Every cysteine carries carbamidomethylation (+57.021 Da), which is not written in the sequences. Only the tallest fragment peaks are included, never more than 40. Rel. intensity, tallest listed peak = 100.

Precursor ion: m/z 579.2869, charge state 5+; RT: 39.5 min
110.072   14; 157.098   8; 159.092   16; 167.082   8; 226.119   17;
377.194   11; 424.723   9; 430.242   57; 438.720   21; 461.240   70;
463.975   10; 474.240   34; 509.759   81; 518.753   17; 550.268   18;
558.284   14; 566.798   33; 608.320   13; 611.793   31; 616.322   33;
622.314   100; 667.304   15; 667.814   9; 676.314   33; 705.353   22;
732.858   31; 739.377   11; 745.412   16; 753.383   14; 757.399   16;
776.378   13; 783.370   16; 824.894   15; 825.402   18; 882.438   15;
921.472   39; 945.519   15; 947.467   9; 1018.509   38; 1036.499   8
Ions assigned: immonium H (110.072) | immonium W (159.092) | int. PQ (226.119) | y6(2+) (377.194) | y4 (430.242) | b8(2+) (438.720) | y8(2+) (461.240) | b9(2+) (474.240) | b10(2+) (509.759) | y9(2+) (518.753) | y14(3+) (550.268) | b11(2+) (558.284) | y10(2+) (611.793) | y5 (616.322) | b12(2+) (622.314) | y11-18(2+) (667.304) | y11(2+) (676.314) | b14-18(2+) (705.353) | y12(2+) (732.858) | b7 (739.377) | y6 (753.383) | y13(2+) (776.378) | y14(2+) (824.894) | y14(2+) M+1 (825.402) | y8 (921.472) | b9 (947.467) | b10 (1018.509) | y9 (1036.499)
Match: LDRPEGAHAAPQPSLEWDPAHWPTGR via the M+1 peak - probable
Modified residues: none; Chemical formula: C129H187N39O38; Share of listed intensity explained: 82%; Cleavages seen: 15 of 25; Source protein: Dapper homolog 2 (DACT2, Q5SW24); Position in protein: 518-543; Species: Homo sapiens; Order not shown by the fragments: L1-A7, P19-A20, P23-R26

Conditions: The sample was taken from Homo sapiens. Fragmentation = HCD.